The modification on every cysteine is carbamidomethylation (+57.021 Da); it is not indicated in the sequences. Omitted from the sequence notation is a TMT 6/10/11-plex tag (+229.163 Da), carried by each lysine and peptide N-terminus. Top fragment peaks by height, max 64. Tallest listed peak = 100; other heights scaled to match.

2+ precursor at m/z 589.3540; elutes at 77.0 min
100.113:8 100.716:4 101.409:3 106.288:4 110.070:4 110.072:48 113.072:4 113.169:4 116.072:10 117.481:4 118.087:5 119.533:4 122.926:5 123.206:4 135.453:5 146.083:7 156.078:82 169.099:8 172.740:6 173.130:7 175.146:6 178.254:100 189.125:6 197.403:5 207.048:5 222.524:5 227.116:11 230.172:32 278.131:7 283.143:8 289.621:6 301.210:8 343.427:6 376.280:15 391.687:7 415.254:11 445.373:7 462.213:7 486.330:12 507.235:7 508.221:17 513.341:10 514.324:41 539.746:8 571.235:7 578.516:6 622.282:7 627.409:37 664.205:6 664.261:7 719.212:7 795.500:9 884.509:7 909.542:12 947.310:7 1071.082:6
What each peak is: 110.072 [immonium H], 156.078 [y1], 230.172 [tag ion], 283.143 [int. PAN], 301.210 [b1], 415.254 [b3], 486.330 [a4], 514.324 [b4], 627.409 [b5], 795.500 [b7], 909.542 [b8]
Putative IDs:
1) AGGVLPANLH (0.99)
PTMs: only the fixed ones; Chemical formula: C50[13C]4H89N14[15N]O14; Theoretical neutral mass: 1176.6818 Da; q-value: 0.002; Taxon: Desulfitobacterium hafniense; Neutral mass: 1176.693 Da; Cleavage: one end was not made by the enzyme

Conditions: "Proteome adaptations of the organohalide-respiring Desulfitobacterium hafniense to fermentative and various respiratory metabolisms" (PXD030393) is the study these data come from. Taxonomy: Desulfitobacterium hafniense DCB-2. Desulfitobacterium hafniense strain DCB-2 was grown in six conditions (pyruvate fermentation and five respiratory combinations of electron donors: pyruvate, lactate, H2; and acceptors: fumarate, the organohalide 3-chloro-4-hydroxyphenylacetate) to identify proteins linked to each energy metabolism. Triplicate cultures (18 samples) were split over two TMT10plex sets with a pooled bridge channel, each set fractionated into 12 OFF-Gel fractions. Conditions of this sample: strain: DCB-2; material: cells; extract: OFF-Gel peptide fraction; fraction: 10. The sample was digested using trypsin. Precursors were fragmented using HCD; instrument: Orbitrap Fusion Lumos.